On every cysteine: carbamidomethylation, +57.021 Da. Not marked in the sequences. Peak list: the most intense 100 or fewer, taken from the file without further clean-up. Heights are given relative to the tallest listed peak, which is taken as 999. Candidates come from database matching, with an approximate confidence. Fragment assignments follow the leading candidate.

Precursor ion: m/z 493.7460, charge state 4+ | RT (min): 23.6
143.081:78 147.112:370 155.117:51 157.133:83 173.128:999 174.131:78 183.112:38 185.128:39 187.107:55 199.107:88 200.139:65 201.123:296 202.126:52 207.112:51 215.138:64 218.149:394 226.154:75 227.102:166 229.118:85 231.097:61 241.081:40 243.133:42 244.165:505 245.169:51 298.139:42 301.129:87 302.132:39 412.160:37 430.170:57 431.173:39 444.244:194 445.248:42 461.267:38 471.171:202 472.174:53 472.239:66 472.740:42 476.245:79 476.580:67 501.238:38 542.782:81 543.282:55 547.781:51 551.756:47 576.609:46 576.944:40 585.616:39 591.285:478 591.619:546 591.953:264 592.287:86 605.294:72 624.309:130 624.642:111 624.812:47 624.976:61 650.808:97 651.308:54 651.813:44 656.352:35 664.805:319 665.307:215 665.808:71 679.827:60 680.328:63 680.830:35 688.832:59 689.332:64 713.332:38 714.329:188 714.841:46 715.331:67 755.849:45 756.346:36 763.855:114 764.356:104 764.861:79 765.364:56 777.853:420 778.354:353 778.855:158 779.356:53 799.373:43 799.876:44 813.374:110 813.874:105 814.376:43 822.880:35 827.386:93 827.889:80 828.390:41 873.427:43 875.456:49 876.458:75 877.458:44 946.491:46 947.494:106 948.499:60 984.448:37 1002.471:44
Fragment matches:
y(1) +K 147.112
y(2) +A 218.149
y(4) +PE 444.244
y(11)++ 656.352
y(12)+++ +D 476.245
y(15)+++ +TED 591.285
y(16)+++ +V 624.309
b(2) +TV 201.123
y(2)-H2O 200.139
y(14)-NH3++ 827.386
b(2)-H2O 183.112
a(2) 173.128
int PEA 298.139
a(2) 13C 174.131
b(2) 13C 202.126
y(4) 13C 445.248
y(12)+++ 13C 476.580
y(15)+++ 13C 591.619
y(15)+++ 13C2 591.953
y(15)+++ 13C3 592.287
y(16)+++ 13C 624.642
y(16)+++ 13C2 624.976
y(14)-NH3++ 13C 827.889
y(14)-NH3++ 13C2 828.390
Best match: TVTEDDRRVETPEPEAK (99%)
Monoisotopic mass: 1970.9545 Da | Explained intensity: 42% | Backbone bonds with an ion: 7 of 16 | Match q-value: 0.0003 | Protein's organism: Sparus aurata | Observed mass: 1970.955 Da | Order not shown by the fragments: T3-D5, R7-E13, P14-E15

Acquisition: The sample analysed here came from Sparus aurata. The protease used was trypsin. MS instrument: Q Exactive.